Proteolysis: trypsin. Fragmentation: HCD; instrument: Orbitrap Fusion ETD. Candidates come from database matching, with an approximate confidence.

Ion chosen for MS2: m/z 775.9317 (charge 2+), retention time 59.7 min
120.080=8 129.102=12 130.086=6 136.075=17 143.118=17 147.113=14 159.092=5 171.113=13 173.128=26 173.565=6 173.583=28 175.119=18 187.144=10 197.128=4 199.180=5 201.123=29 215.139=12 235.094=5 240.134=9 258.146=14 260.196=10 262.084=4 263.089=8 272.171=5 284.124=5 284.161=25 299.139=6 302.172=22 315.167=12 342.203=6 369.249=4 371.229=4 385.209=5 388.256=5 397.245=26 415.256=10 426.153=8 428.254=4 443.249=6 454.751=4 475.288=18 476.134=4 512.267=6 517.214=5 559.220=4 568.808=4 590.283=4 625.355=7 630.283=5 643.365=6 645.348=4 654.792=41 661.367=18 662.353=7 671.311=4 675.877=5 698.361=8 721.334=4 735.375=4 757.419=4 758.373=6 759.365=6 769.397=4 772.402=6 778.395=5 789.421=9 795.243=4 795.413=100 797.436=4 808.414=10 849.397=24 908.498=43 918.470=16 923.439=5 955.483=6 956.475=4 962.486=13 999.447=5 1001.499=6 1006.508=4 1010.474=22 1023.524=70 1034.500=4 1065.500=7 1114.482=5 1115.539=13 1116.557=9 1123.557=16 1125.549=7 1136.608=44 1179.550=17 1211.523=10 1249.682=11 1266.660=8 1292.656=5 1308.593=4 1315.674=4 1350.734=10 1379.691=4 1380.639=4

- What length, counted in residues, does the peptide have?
  Its length is 14 residues.

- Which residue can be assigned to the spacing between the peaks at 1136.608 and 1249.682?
  Subtraction gives 113.074, which matches the residue mass of leucine or isoleucine (L/I) (113.084).

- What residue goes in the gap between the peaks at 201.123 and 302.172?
  The interval measures 101.049 and matches threonine (T), residue mass 101.048.

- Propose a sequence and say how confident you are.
  1. SLTLIDLPGHESLR, 0.99

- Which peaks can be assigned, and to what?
  175.12 y(1), 698.36 y(6), 795.41 y(7), 908.50 y(8), 454.75 y(8)^2, 1023.52 y(9), 512.27 y(9)^2, 1136.61 y(10), 568.81 y(10)^2, 1249.68 y(11), 625.36 y(11)^2, 1350.73 y(12), 675.88 y(12)^2, 201.12 b(2), 302.17 b(3), 415.26 b(4), 643.37 b(6), 778.40 y(7)-NH3, 1006.51 y(9)-NH3, 284.16 b(3)-H2O, 397.25 b(4)-H2O, 173.13 a(2), 187.14 LT-CO internal, 197.13 LT-H2O internal, 215.14 LT internal, 342.20 LID internal, 443.25 TLID internal